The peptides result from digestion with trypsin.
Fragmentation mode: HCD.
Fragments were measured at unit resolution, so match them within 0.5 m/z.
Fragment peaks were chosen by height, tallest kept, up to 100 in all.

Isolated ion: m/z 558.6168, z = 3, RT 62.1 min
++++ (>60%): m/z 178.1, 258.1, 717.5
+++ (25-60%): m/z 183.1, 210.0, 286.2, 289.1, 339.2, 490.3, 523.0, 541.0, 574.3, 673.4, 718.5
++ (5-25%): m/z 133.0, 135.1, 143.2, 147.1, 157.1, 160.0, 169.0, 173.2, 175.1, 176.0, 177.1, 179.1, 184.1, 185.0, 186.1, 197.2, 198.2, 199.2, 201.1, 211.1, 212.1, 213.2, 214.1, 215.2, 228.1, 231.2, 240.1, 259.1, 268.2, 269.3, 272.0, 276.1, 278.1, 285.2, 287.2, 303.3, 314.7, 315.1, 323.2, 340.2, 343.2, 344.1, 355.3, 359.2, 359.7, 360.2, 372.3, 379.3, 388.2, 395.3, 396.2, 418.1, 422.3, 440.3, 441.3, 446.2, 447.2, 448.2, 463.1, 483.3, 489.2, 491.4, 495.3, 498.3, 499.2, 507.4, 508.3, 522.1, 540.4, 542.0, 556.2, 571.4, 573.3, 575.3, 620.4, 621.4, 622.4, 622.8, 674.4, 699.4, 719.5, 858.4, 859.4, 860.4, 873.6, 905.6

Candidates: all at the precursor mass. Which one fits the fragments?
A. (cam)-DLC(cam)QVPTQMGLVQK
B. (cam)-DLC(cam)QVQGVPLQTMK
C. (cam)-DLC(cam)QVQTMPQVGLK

Best fit: B

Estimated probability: 85%
Matched peaks:
147.1 y1
173.2 b1
258.1 a2
268.2 b2-H2O
286.2 b2
379.3 y3
418.1 a3
446.2 b3
447.2 b3 isotope
490.3 y4-NH3
491.4 y4-NH3 isotope
507.4 y4
556.2 b4-H2O
574.3 b4
575.3 b4 isotope
620.4 y5
621.4 y5 isotope
673.4 b5
674.4 b5 isotope
717.5 y6
718.5 y6 isotope
858.4 b7
873.6 y8